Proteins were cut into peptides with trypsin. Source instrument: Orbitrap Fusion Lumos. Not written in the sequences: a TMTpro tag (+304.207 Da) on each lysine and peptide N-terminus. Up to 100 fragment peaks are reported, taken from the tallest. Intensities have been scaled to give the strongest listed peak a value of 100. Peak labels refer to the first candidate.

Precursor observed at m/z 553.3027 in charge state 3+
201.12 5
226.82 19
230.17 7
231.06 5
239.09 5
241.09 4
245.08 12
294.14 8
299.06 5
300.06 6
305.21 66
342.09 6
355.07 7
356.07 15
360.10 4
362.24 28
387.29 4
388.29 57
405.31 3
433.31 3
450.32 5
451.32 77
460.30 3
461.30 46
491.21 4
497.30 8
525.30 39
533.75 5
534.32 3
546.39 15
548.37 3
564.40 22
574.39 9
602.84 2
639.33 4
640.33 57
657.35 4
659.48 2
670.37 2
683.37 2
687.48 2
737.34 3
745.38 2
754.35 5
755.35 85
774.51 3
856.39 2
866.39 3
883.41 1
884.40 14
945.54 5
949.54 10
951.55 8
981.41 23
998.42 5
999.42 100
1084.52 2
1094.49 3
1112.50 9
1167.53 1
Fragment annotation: -
Proposed sequence: unknown
Observed mass: 1656.886 Da